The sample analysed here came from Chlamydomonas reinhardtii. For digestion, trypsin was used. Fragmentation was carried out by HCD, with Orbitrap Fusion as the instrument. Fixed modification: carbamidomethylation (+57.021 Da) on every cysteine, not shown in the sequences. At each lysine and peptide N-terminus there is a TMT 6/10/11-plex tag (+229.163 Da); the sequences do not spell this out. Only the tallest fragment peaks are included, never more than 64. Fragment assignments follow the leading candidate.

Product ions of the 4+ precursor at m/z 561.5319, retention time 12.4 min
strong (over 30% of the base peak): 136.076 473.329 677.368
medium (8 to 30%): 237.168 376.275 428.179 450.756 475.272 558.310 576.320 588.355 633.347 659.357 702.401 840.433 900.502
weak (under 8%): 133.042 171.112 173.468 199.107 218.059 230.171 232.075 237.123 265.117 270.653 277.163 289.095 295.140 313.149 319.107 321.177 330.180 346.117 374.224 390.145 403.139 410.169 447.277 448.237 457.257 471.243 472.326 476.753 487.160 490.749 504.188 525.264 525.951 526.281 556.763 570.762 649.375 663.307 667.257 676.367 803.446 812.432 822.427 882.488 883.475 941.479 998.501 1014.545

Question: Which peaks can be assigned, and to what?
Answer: 473.329 y2, 677.368 b5, 136.076 Imm-Y, 659.357 b5-18, 576.320 b4, 702.401 y4, 900.502 y6, 558.310 b4-18, 840.433 b6, 376.275 y1, 237.168 y2^2, 588.355 y3, 450.756 y6^2, 428.179 int(PTND), 475.272 b3, 230.171 cleaved tag, 649.375 a5, 882.488 y6-18, 171.112 int(PT-28), 237.123 int(TY-28), 822.427 b6-18, 346.117 int(CAN), 218.059 int(GC), 883.475 y6-17, 133.042 Imm-C(cam), 812.432 a6, 998.501 b8, 403.139 int(GCAN), 803.446 y5, 457.257 b3-18, 941.479 b7, 199.107 int(PT), 265.117 int(TY), 295.140 int(NPT-18), 374.224 b2, 390.145 int(TGCA), 319.107 int(TGC), 1014.545 y7, 313.149 int(NPT), 289.095 int(GCA), 447.277 a3, 232.075 int(CA)

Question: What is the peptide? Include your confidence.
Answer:
1) GSTTTYTGCANPTNDPK [confident]

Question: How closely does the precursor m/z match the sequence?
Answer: We calculate m/z 561.5308, so the error is +1.9 ppm.

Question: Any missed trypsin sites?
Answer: None.